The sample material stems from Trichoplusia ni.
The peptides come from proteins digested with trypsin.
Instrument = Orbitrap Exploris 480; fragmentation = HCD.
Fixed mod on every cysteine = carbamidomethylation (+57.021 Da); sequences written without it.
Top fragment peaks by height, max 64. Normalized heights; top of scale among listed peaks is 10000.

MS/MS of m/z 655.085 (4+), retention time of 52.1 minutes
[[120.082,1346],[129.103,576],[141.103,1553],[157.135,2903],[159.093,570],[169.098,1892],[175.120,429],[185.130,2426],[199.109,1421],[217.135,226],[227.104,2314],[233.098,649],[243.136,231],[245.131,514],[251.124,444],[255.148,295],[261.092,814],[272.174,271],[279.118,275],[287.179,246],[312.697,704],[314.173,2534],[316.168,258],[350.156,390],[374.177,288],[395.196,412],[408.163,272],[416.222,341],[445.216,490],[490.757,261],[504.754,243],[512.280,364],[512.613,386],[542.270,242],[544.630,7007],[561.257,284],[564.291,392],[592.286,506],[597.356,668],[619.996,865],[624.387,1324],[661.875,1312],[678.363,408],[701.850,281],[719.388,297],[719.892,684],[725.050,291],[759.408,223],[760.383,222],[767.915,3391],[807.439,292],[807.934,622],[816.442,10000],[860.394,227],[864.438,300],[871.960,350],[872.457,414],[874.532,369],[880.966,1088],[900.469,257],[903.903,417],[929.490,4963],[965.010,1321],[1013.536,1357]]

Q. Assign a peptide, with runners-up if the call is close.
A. ALEMFPAPEPPDEYRHLPALAPR
Confidence: almost certain

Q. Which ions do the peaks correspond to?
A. y1 175.120, y2 272.174, y6 624.387, y6^2 312.697, y8 874.532, y10^2 597.356, y11^2 661.875, y12^2 719.388, y13^2 767.915, y13^3 512.280, y14^2 816.442, y14^3 544.630, y15^2 880.966, y16^2 929.490, y16^3 619.996, y17^2 965.010, y18^2 1013.536, y19^3 725.050, b2 185.130, b3 314.173, b4 445.216, b5 592.286, y2-NH3 255.148, y13-NH3^2 759.408, y14-H2O^2 807.439, y14-NH3^2 807.934, y15-H2O^2 871.960, y15-NH3^2 872.457, a2 157.135, a5 564.291, internal PA-CO 141.103, internal PA 169.098, internal PE-CO 199.109, internal FP-CO 217.135, internal PE 227.104, internal EM-CO 233.098, internal LE 243.136, internal FP 245.131, internal MF-CO 251.124, internal EM 261.092, internal MF 279.118, internal FPA 316.168, internal LEM 374.177, internal PAPE 395.196, internal EMF 408.163, immonium F 120.082, y13^3 iso1 512.613

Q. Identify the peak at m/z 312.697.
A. m/z: 312.697 | Ion: y6^2 | Description: the last 6 residues (PALAPR), charge 2+

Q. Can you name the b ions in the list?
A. b2, b3, b4 and b5.

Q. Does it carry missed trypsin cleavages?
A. Cleavage did not occur after R15; the total is 1.